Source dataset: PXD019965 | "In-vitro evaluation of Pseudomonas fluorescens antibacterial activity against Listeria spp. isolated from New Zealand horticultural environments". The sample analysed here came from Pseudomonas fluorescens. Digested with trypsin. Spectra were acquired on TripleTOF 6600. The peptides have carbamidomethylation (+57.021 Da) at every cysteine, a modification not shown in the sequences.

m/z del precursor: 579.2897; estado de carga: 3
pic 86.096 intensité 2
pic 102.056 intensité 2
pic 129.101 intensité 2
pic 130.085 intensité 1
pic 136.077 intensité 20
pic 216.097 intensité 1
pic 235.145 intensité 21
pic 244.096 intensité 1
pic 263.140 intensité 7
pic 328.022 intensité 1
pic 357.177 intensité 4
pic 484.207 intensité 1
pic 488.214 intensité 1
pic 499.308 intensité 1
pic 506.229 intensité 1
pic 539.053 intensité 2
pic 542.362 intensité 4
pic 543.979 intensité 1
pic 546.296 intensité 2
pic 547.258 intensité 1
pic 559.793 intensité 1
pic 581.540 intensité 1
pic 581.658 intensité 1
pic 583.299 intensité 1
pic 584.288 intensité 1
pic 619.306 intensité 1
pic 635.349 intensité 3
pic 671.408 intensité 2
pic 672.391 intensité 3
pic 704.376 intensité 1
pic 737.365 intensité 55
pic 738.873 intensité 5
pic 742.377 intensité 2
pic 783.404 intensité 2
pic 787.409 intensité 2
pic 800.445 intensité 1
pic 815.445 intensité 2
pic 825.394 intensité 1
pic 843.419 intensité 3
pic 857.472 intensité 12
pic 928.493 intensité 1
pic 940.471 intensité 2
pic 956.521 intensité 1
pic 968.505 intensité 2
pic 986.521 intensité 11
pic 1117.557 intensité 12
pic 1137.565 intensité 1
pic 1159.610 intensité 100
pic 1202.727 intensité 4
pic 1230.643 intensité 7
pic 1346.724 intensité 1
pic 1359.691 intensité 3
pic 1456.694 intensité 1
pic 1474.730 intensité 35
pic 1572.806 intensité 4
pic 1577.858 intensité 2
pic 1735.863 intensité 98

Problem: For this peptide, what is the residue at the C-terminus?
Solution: Lysine (K).

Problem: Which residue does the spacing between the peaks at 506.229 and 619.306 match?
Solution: They sit 113.077 apart, and that matches leucine or isoleucine (L/I) (residue mass 113.084).

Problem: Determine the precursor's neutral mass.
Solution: 1734.847 Da. Working: subtract the proton mass 1.00728 from the m/z, then multiply by 3.

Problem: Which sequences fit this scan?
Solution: YVNELMEGEEGPLKK (very strong, 99%)

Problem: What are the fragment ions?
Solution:
mz,ion
86.096,L/I immonium
102.056,E immonium
129.101,y1-H2O
130.085,y1-NH3
136.077,Y immonium
235.145,a2
263.140,b2
357.177,int NEL
488.214,b4-H2O
506.229,b4
542.362,y5
619.306,b5
671.408,y6
737.365,y13 2+
800.445,y7
857.472,y8
968.505,y9-H2O
986.521,y9
1117.557,y10
1230.643,y11
1359.691,y12
1456.694,y13-NH3
1572.806,y14
1735.863,precursor

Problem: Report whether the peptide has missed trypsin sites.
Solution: Cleavage was missed after K14, for a total of 1.

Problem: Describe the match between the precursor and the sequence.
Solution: The expected m/z is 579.2906, making the error -1.5 ppm.